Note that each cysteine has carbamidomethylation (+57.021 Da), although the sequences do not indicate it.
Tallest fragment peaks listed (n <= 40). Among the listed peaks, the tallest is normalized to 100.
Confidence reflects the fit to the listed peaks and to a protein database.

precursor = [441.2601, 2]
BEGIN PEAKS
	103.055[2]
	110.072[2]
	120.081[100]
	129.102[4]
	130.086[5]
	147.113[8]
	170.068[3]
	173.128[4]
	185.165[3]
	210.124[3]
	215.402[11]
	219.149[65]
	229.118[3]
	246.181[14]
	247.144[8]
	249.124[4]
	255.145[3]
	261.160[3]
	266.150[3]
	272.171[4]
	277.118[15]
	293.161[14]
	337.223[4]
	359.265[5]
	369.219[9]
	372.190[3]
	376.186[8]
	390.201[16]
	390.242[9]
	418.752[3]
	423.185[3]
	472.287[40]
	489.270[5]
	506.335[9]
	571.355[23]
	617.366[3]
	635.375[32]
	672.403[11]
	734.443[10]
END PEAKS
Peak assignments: 147.113 -> y1; 246.181 -> y2; 359.265 -> y3; 506.335 -> y4; 635.375 -> y5; 734.443 -> y6; 247.144 -> b2; 376.186 -> b3; 129.102 -> y1-18; 130.086 -> y1-17; 617.366 -> y5-18; 219.149 -> a2; 229.118 -> internal-VE; 249.124 -> internal-EF-28; 261.160 -> internal-FL; 277.118 -> internal-EF; 372.190 -> internal-EFL-18; 390.201 -> internal-EFL; 489.270 -> internal-VEFL; 120.081 -> immonium F
Putative peptide: FVEFLVK
Estimated probability: 99%
Modified residues: none; Formula: C45H68N8O10; Mass error: -0.2 ppm; Observed mass: 880.506 Da; Order not fixed by the main ion series: none

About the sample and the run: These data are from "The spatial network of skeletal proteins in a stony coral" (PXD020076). The sample comes from Stylophora pistillata. Recorded for this sample: material: skeleton (cleaned skeletal powder); treatment: BS3 cross-linking; extract: EDTA-soluble skeletal organic matrix. Cleavage enzyme: trypsin. MS used: Q Exactive HF.